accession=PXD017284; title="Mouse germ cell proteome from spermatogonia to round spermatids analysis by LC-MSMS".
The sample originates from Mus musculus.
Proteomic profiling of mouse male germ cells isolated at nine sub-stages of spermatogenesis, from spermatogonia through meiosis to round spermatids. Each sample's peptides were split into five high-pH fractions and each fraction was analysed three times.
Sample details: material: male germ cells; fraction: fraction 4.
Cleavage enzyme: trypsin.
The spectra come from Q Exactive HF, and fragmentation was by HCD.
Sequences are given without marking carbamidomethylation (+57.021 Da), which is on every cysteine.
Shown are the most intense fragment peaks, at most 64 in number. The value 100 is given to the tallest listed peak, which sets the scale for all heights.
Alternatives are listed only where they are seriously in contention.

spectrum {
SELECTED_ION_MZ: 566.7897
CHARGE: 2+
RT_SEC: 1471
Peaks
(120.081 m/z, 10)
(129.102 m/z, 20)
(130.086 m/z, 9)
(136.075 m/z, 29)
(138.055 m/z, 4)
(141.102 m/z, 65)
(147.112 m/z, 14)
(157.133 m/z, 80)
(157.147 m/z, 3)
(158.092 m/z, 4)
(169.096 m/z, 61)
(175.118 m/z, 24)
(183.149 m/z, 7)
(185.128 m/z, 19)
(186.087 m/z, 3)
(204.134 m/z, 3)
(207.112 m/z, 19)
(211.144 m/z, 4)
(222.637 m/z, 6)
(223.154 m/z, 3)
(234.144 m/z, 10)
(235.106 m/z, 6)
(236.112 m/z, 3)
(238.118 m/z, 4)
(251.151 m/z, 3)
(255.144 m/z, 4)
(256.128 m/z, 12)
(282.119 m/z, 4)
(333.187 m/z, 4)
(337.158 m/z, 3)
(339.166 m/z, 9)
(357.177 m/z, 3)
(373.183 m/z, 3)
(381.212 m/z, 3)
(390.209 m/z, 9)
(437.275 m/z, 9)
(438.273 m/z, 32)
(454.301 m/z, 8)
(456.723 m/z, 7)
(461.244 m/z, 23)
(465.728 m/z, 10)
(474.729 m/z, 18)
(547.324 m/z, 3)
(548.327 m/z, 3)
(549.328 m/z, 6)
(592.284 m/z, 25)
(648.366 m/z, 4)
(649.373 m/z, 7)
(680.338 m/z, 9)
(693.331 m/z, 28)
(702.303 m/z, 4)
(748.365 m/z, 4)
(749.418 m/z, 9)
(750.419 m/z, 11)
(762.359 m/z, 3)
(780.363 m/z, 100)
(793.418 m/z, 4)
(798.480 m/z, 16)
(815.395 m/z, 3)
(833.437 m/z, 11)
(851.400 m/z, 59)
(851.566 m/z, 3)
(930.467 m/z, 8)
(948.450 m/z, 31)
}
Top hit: LAPASTMASQR - very strong
PTMs: none
Chemical formula: C46H81N15O16S
Theoretical neutral mass: 1131.5706 Da
Matched intensity: 63%
Bonds covered: 8 of 10
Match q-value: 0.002
Protein: Nuclear receptor coactivator 5 (Ncoa5, Q91W39)
Protein's organism: Mus musculus
Ion assignments:
- 141.102: int. AP-CO
- 157.133: a2
- 158.092: y1-NH3
- 169.096: int. AP
- 175.118: y1
- 185.128: b2
- 238.118: int. PAS-H2O
- 256.128: int. PAS
- 357.177: int. PAST
- 373.183: y3-NH3
- 390.209: y3
- 461.244: y4
- 465.728: y9-H2O^2+
- 474.729: y9^2+
- 592.284: y5
- 693.331: y6
- 762.359: y7-H2O
- 780.363: y7
- 851.400: y8
- 948.450: y9